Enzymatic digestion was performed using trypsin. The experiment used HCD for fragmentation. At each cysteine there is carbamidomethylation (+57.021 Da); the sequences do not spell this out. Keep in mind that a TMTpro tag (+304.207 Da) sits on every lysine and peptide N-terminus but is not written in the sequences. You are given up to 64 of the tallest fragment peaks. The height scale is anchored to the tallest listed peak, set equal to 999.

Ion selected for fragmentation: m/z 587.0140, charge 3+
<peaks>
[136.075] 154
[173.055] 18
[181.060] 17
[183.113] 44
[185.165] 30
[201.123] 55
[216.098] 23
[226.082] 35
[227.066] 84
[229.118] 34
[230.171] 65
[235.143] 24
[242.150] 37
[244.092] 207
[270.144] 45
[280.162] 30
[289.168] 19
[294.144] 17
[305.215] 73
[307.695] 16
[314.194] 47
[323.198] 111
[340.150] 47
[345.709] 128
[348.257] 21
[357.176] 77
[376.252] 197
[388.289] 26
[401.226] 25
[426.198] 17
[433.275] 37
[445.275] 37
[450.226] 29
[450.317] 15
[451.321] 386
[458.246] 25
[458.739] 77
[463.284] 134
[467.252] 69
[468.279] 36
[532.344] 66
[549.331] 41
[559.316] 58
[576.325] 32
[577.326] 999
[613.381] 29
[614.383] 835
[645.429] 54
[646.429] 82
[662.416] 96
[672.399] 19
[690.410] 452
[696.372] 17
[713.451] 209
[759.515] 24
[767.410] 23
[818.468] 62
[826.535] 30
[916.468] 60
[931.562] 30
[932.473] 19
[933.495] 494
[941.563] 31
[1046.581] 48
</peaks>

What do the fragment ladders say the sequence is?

The precursor at m/z 587.0140 with charge 3+ has a neutral mass of 1758.020 Da.

y series, reading in from the C-terminus, initial value water plus a proton (19.018):
y1 451.321: +432.303 = K(+304.21)
y2 614.383: +163.062 = Y
y3 713.451: +99.068 = V
y4 826.535: +113.084 = L/I
y5 941.563: +115.028 = D
Difference between MH+ and the last y ion: 817.46 = a gap (residues unknown)

b series, read from the N-terminus, beginning at a proton (1.007):
b1 376.252: +375.245 = A with the terminal +304.21
b2 463.284: +87.032 = S
b3 577.326: +114.042 = N
b4 690.410: +113.084 = L/I
b5 818.468: +128.058 = Q
b6 933.495: +115.027 = D
b7 1046.581: +113.086 = L/I
From the final b ion to the whole peptide (MH+ minus water): 694.44 = a gap (residues unknown)

Matched to ASNLQDLVYK, 1758.017 Da calc. The mass differences alone cannot distinguish L from I.

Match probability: 99%
Interpreted peaks: imm. Y = 136.08, internal-DL-CO = 201.12, internal-QD-CO = 216.10, internal-DL = 229.12, internal-LQ = 242.15, internal-QD = 244.09, whole tag = 305.22, y(2)++ = 307.70, a(1) = 348.26, internal-LQD = 357.18, b(1) = 376.25, b(2)-H2O = 445.28, y(1) = 451.32, b(2) = 463.28, a(3) = 549.33, b(3)-H2O = 559.32, b(3) = 577.33, y(2) = 614.38, a(4) = 662.42, b(4)-H2O = 672.40, b(4) = 690.41, y(3) = 713.45, b(5) = 818.47, y(4) = 826.54, b(6)-NH3 = 916.47, b(6) = 933.50, y(5) = 941.56, b(7) = 1046.58